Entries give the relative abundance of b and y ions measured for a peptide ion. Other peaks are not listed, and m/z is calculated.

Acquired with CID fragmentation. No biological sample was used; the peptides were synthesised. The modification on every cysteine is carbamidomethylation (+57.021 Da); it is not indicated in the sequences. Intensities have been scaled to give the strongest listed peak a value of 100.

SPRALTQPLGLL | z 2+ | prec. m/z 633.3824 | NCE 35
245.186 2 [y2]
302.207 3 [y3]
313.685 1 [b6^2+]
341.193 2 [b3]
377.714 1 [b7^2+]
412.230 1 [b4]
415.292 1 [y4]
426.240 2 [b8^2+]
511.293 22 [b10^2+]
512.344 61 [y5]
525.314 8 [b5]
541.340 1 [y10^2+]
567.835 100 [b11^2+]
589.866 1 [y11^2+]
626.362 1 [b6]
640.403 4 [y6]
741.451 4 [y7]
754.421 66 [b7]
851.473 1 [b8]
854.535 1 [y8]
925.572 2 [y9]
964.557 15 [b9]
1021.579 11 [b10]
1081.673 1 [y10]
1134.663 1 [b11]
1178.726 1 [y11]

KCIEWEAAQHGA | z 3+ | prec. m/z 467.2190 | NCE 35
145.070 1 [b2^2+]
147.076 1 [y2]
201.612 1 [b3^2+]
242.119 6 [y5^2+]
266.133 2 [b4^2+]
277.638 46 [y6^2+]
284.135 17 [y3]
289.133 2 [b2]
342.159 29 [y7^2+]
359.173 25 [b5^2+]
402.217 11 [b3]
412.194 41 [y4]
423.694 100 [b6^2+]
435.199 26 [y8^2+]
459.213 68 [b7^2+]
483.231 63 [y5]
494.731 36 [b8^2+]
499.720 6 [y9^2+]
531.260 17 [b4]
554.268 73 [y6]
556.262 4 [y10^2+]
558.761 37 [b9^2+]
627.290 16 [b10^2+]
636.277 18 [y11^2+]
655.801 15 [b11^2+]
683.311 5 [y7]
717.339 31 [b5]
846.381 20 [b6]
917.419 3 [b7]
998.433 1 [y9]

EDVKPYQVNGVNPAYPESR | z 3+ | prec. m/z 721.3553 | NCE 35
244.627 4 [y4^2+]
245.077 2 [b2]
262.151 9 [y2]
326.158 2 [y5^2+]
344.145 4 [b3]
391.194 2 [y3]
410.203 31 [y7^2+]
430.711 2 [b7^2+]
467.225 34 [y8^2+]
472.240 3 [b4]
488.246 100 [y4]
537.267 4 [b9^2+]
545.270 7 [y10^2+]
565.777 13 [b10^2+]
569.293 1 [b5]
602.291 15 [y11^2+]
615.312 22 [b11^2+]
651.310 33 [y5]
672.333 32 [b12^2+]
732.356 3 [b6]
756.378 5 [b14^2+]
797.386 2 [y14^2+]
819.400 79 [y7]
837.910 35 [b15^2+]
860.415 7 [b7]
886.436 3 [b16^2+]
933.442 49 [y8]
950.957 9 [b17^2+]
959.483 11 [b8]
959.495 11 [y17^2+]
994.473 2 [b18^2+]
1032.511 3 [y9]
1073.526 7 [b9]
1089.532 2 [y10]
1130.548 3 [b10]
1203.575 2 [y11]
1229.616 8 [b11]
1343.659 5 [b12]

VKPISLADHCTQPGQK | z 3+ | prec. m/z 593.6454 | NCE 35
215.126 1 [y4^2+]
228.171 4 [b2]
263.173 1 [b5^2+]
279.156 1 [y5^2+]
325.223 1 [b3]
332.193 1 [y3]
355.234 1 [b7^2+]
409.695 1 [y7^2+]
412.747 1 [b8^2+]
429.246 1 [y4]
438.307 1 [b4]
478.224 1 [y8^2+]
525.340 1 [b5]
535.738 1 [y9^2+]
557.304 1 [y5]
561.292 2 [b10^2+]
571.256 1 [y10^2+]
611.816 1 [b11^2+]
627.798 1 [y11^2+]
638.424 1 [b6]
658.352 1 [y6]
671.314 2 [y12^2+]
709.461 1 [b7]
724.372 1 [b13^2+]
727.856 1 [y13^2+]
752.882 1 [b14^2+]
776.383 100 [y14^2+]
816.912 1 [b15^2+]
818.383 1 [y7]
824.488 1 [b8]
840.430 1 [y15^2+]
955.441 1 [y8]
961.547 1 [b9]
1070.468 1 [y9]
1141.505 1 [y10]
1222.625 1 [b11]
1341.622 1 [y12]
1350.683 1 [b12]
1504.758 1 [b14]